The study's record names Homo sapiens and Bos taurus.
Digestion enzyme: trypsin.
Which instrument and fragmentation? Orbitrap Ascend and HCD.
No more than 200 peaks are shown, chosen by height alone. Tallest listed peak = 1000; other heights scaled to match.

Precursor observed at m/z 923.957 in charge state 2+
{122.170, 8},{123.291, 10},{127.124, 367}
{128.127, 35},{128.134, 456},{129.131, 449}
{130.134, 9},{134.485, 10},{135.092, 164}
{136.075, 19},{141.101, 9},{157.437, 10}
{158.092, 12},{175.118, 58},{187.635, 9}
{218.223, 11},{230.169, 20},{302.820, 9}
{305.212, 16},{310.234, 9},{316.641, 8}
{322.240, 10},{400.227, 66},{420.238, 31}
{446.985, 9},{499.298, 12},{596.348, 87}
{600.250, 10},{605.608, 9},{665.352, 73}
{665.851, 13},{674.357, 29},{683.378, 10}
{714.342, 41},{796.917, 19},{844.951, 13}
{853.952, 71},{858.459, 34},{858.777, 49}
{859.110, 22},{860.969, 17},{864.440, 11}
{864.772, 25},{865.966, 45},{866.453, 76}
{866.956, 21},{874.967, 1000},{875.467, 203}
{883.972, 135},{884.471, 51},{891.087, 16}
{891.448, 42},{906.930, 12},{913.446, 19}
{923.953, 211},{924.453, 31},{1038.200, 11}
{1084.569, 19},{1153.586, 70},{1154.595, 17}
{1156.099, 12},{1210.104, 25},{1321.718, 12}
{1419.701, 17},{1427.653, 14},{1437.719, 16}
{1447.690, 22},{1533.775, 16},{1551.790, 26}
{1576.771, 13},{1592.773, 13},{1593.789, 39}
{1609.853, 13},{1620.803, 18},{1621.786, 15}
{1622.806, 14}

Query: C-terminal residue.
Residue: arginine (R).

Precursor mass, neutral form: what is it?
Subtract 1.00728 from the m/z and multiply the result by 2: 1845.899 Da.

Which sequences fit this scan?
[TMTpro]-DAGGPRPES[Phospho]PVPAGR
Probability correct: 99%

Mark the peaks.
127.124 reporter ion; 128.127 reporter ion; 128.134 reporter ion; 129.131 reporter ion; 130.134 reporter ion; 158.092 y1-NH3; 175.118 y1; 305.212 cleaved tag; 400.227 y4; 420.238 b1; 499.298 y5; 596.348 y6; 665.352 y14-H3PO4++; 665.851 y14-H3PO4++ M+1; 714.342 y14++; 858.459 b6; 874.967 precursor-H3PO4++; 875.467 precursor-H3PO4++ M+1; 891.448 y9-H3PO4; 923.953 precursor++; 924.453 precursor++ M+1; 1084.569 b8; 1153.586 b9-H3PO4; 1154.595 b9-H3PO4 M+1; 1427.653 y14; 1447.690 b11

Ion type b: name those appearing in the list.
b1, b6, b8 and b11.

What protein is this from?
Phosphatidylserine synthase 2 (PTDSS2, Q9BVG9, Homo sapiens), residues 8 to 22.

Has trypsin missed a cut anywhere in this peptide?
None present.

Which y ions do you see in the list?
y1, y4, y5, y6 and y14.